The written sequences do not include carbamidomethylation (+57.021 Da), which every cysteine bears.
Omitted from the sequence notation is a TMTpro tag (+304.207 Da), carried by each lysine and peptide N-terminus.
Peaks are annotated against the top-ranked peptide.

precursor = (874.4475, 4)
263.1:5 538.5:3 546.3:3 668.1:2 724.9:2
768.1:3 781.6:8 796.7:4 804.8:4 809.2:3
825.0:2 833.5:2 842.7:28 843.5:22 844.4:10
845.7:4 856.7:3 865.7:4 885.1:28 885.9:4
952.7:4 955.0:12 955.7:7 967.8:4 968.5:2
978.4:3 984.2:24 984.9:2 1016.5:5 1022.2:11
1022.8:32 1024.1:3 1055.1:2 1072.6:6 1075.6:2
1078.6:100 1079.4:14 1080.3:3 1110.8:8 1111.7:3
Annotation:
1078.6 b27+++
885.1 b21+++
984.2 b24+++
955.0 b23+++
1022.2 b25+++
1110.8 b20++ or b28+++
781.6 b12++
263.1 y2
967.8 y17++
952.7 b16++
1024.1 y18++
538.5 b7++
768.1 y12++
546.3 y5
1075.6 b7
Sequence: VVGDREN(deam)GSDNLPSSAGSGDKPLSDPAPF (moderate)

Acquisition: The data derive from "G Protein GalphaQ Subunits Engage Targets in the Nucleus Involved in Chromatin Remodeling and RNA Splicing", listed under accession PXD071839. Organism of origin: Homo sapiens. The sample: strain: HEK293A; material: cells; extract: streptavidin pulldown of biotinylated proteins; multiplexed conditions: Galphaq(Q209L)-TurboID, Galphaq(wild type)-TurboID, TurboID-CaaX control. The protein sample was treated with trypsin for digestion. Instrument: Orbitrap Fusion; fragmentation: CID. Fragments were measured at unit resolution, so match them within 0.5 m/z.